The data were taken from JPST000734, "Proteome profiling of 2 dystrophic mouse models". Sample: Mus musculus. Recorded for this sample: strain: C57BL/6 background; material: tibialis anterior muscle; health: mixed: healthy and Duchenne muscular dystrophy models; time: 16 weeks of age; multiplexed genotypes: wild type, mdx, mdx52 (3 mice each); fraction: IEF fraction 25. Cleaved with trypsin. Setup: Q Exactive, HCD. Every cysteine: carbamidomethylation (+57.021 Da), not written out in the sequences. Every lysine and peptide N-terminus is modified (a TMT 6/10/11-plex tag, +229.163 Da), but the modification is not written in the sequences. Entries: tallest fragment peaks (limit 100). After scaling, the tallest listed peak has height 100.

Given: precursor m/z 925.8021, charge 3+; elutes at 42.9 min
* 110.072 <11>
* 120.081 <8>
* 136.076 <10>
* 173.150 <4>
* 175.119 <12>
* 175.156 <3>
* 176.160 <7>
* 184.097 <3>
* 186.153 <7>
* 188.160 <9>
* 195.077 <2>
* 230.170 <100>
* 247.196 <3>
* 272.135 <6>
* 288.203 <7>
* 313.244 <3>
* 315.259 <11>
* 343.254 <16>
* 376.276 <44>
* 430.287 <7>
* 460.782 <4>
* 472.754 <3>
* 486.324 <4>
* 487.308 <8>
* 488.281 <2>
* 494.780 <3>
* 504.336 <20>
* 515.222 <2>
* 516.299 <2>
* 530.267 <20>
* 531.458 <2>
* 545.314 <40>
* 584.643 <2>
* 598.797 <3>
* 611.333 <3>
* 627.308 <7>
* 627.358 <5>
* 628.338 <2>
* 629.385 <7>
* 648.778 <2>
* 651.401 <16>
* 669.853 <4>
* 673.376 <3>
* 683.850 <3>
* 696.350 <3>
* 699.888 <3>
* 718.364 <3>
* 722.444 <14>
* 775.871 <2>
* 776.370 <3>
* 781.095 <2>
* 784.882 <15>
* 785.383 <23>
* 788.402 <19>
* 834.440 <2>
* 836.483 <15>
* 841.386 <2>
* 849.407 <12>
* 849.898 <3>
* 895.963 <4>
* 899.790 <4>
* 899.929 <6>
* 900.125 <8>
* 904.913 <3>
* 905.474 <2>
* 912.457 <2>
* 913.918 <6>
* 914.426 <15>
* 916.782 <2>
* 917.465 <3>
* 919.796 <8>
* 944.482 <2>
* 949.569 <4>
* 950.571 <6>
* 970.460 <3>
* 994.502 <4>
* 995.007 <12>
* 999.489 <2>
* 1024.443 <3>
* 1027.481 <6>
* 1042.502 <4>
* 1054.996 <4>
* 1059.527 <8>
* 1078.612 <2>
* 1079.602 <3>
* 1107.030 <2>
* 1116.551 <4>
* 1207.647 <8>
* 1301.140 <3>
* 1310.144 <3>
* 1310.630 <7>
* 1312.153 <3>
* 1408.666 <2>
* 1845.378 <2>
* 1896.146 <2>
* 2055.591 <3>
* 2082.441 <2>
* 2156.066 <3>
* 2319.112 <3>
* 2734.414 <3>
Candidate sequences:
1. LSDQDRDHGLSDEELNAFQK (prob. 0.99)
Modified residues: only the fixed ones
Share of listed intensity explained: 67%
Backbone bonds with an ion: 18 of 19
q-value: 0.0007
Source protein: Mitochondrial Rho GTPase 2 (Rhot2, Q8JZN7)
Position in protein: 195-214
Organism: Mus musculus
Neutral mass: 2774.384 Da
Stretches of unproven order: S11-D12
Peak assignments:
mz,ion
110.072,imm. H
120.081,imm. F
230.170,cleaved tag
272.135,int(DR)
315.259,a1
343.254,b1
376.276,y1
430.287,b2
472.754,b6 2+
486.324,y2-H2O
487.308,y2-NH3
504.336,y2
515.222,int(DQDR)
530.267,b7 2+
545.314,b3
598.797,b8 2+
627.308,b9 2+
651.401,y3
673.376,b4
683.850,b10 2+
696.350,y10-H2O 2+
718.364,b11-H2O 2+
722.444,y4
775.871,b12-H2O 2+
776.370,b12-NH3 2+
784.882,b12 2+
785.383,b12 2+ iso1
788.402,b5
836.483,y5
849.407,b13 2+
904.913,b14-H2O 2+
913.918,b14 2+
919.796,precursor-H2O 3+
949.569,y6
970.460,b15 2+
994.502,y15 2+
1027.481,b16 2+
1042.502,b7-NH3
1059.527,b7
1078.612,y7
1207.647,y8